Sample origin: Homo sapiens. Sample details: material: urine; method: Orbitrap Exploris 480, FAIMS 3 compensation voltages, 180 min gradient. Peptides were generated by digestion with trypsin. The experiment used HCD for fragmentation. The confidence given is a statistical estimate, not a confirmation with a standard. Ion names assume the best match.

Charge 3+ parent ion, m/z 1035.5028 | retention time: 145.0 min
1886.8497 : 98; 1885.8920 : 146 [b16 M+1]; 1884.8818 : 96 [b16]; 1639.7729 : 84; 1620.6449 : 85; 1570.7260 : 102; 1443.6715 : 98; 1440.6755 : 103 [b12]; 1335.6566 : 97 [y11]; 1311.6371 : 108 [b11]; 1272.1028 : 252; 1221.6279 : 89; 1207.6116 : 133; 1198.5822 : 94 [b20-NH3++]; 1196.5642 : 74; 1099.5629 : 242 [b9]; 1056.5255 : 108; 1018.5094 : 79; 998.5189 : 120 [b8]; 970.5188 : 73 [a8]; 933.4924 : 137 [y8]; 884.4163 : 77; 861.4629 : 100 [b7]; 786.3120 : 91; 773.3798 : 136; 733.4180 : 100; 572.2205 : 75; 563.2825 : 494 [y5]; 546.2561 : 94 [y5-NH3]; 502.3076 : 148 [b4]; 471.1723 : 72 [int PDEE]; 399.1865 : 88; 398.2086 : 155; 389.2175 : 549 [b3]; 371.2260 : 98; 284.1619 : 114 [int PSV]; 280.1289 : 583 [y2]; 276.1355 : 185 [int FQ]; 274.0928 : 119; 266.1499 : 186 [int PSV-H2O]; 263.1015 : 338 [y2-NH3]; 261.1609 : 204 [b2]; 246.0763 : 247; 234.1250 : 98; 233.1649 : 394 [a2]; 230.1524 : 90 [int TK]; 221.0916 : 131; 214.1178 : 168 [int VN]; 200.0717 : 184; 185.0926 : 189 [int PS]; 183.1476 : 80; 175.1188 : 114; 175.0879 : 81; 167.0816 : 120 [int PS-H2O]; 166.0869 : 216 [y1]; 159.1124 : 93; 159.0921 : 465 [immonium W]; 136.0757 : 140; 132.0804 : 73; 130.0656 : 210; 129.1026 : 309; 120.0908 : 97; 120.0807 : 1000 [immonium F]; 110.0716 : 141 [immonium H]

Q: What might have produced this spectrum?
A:
#1 LFQLMVEHTPDEESIDWTKIEPSVNF (confidence 99%)

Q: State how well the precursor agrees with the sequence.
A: The theoretical value, m/z 1035.5022, yields a relative error of +0.6 ppm.